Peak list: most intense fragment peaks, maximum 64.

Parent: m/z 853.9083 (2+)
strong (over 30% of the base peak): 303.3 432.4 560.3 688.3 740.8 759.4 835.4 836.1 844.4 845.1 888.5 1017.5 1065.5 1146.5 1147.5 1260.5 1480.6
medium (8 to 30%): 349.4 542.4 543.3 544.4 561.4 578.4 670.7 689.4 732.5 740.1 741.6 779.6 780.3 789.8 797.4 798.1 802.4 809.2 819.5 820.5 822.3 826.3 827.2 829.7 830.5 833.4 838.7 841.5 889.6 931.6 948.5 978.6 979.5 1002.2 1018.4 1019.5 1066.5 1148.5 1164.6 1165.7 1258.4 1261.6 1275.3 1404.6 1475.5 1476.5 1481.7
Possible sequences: {"LIGYNEEEAQQEAGR": "very strong"}
Modifications: none
Chemical formula: C71H111N21O28
Monoisotopic mass: 1705.7907 Da
Precursor mass error: +6.6 ppm
Intensity explained: 54%
Bonds covered: 12 of 14
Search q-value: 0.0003
Fragment matches: 845.1 precursor-H2O++, 888.5 y8, 1260.5 y11, 759.4 y7, 1017.5 y9, 688.3 y6, 560.3 y5, 1146.5 y10, 1480.6 y13, 740.8 y13++, 432.4 y4, 303.3 y3, 819.5 b7, 797.4 y14++, 1404.6 b12, 1261.6 y11 13C, 1475.5 b13, 1018.4 y9 13C, 948.5 b8, 543.3 b5-H2O or y5-NH3, 1481.7 y13 13C, 931.6 b8-NH3, 689.4 y6 13C, 542.4 y5-H2O, 802.4 b7-NH3, 889.6 y8 13C, 1476.5 b13 13C, 820.5 b7 13C

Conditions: The study covers Bathymodiolus thermophilus and Bathymodiolus azoricus. Experimental condition: material: gill tissue. Digestion was done with trypsin. Fragment masses are of low resolution, good to about 0.5 m/z.